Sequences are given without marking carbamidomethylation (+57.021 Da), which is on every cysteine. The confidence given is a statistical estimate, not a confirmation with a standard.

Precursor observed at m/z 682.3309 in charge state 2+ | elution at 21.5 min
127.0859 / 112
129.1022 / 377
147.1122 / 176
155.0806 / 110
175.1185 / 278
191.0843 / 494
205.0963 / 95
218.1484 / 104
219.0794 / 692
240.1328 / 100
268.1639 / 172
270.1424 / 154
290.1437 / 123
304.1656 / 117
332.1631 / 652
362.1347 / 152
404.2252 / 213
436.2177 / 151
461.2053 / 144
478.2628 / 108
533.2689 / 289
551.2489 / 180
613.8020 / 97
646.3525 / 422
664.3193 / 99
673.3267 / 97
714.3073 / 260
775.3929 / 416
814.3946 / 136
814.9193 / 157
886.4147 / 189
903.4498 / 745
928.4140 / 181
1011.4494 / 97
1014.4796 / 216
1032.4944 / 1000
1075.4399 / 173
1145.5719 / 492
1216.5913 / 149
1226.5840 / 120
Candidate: M(ox)ALEQEIETQR
Probability correct: 0.99
Modifications: oxidation on M1
Formula: C55H94N16O22S
Calculated mass: 1362.6449 Da
Mass error: +1.7 ppm
Share of listed intensity explained: 65%
Bond coverage: 8 of 10
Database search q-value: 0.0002
Observed mass: 1362.647 Da
Residues the ladder does not order: M1-A2, T9-Q10
Annotation:
  155.0806 b2-CH4SO
  175.1185 y1
  191.0843 a2
  219.0794 b2
  268.1639 b3-CH4SO
  304.1656 a3
  332.1631 b3
  404.2252 y3
  461.2053 b4
  533.2689 y4
  646.3525 y5
  673.3267 p-H2O++
  775.3929 y6
  903.4498 y7
  1014.4796 y8-H2O
  1032.4944 y8
  1145.5719 y9

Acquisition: The sample was digested using trypsin. Fragmentation was carried out by HCD.